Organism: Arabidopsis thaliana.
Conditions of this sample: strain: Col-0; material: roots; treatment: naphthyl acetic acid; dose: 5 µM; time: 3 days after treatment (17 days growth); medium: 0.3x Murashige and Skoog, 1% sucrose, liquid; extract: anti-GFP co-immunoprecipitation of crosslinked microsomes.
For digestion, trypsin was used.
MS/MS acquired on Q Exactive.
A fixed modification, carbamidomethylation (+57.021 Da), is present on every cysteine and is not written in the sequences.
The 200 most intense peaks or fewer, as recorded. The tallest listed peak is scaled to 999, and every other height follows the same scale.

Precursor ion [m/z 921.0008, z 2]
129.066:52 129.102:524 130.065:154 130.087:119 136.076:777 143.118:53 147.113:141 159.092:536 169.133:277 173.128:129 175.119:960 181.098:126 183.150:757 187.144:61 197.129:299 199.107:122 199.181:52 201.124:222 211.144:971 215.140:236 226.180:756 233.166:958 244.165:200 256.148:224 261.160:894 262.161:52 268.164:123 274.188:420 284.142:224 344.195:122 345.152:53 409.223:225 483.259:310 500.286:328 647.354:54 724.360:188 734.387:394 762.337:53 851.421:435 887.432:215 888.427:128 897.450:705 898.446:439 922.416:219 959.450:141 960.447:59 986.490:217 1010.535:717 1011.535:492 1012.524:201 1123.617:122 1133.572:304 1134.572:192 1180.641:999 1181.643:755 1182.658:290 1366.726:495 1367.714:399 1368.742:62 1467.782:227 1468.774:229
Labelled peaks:
175.119: y1+
274.188: y2+
500.286: y4+
647.354: y5+
734.387: y6+
897.450: y7+
1010.535: y8+
1123.617: y9+
1180.641: y10+
1366.726: y11+
1467.782: y12+
261.160: b2+
483.259: y4-NH3+
233.166: a2+
187.144: internal-LT-CO
197.129: internal-LT-H2O
215.140: internal-LT
136.076: Y immonium
159.092: W immonium
262.161: b2+ 13C
898.446: y7+ 13C
1011.535: y8+ 13C
1181.643: y10+ 13C
1468.774: y12+ 13C
Shortlist:
- LFLTWGILYSFPEVR - 99%
Mods: none; Formula: C92H133N19O21; Calculated mass: 1839.9923 Da; Precursor mass error: -2.9 ppm; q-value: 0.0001; Neutral mass: 1839.987 Da; Stretches of unproven order: L1-F2, P12-E13